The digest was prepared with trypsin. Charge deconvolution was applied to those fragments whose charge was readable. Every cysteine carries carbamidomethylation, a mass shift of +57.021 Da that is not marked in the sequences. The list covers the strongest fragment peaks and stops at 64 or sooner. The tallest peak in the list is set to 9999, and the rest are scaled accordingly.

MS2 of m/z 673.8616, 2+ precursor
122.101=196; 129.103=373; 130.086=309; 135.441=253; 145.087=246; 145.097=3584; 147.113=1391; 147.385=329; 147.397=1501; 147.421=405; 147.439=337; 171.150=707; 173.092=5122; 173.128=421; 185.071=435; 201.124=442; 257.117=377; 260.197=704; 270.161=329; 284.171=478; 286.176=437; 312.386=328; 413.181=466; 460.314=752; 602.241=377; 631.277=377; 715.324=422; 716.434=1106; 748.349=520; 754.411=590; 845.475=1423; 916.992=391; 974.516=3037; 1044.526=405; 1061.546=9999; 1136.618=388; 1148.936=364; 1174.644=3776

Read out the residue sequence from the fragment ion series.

The neutral mass of the precursor (m/z 673.8616, 2+) is 1345.709 Da.

y ladder as read from the C-terminus, with water plus a proton (19.018) as the base:
y1 147.113: +128.095 = K
y2 260.197: +113.084 = L/I
y4 460.314: +200.117 = a gap consistent with L/I + S, or T + V
y6 716.434: +256.120 = possibly Q + Q
y7 845.475: +129.041 = E
y8 974.516: +129.041 = E
y9 1061.546: +87.030 = S
y10 1174.644: +113.098 = L/I
Remaining mass between the last y ion and MH+: 172.07 = a gap consistent with A + T

b-ion ladder, read starting at the N-terminus, from a single proton (1.007):
b2 173.092: +172.085 = a gap consistent with A + T
b3 286.176: +113.084 = L/I

These singly charged ions give only part of the sequence: [172.085 Da]LSEE[256.120 Da][200.117 Da]LK. L = Leu or Ile.

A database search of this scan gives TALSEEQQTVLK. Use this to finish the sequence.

Gap 172.085 -> TA (172.085)
Gap 256.120 -> QQ (256.117)
Gap 200.117 -> TV (200.116)
The peptide's calculated mass is 1345.709 Da.

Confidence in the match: 0.99
Marked peaks:
- y1, 147.113
- y2, 260.197
- y4, 460.314
- y6, 716.434
- y7, 845.475
- y8, 974.516
- y9, 1061.546
- y10, 1174.644
- b2, 173.092
- b3, 286.176
- y1-H2O, 129.103
- y1-NH3, 130.086
- y9-NH3, 1044.526
- a2, 145.097
- internal-LS-CO, 173.128
- internal-LS, 201.124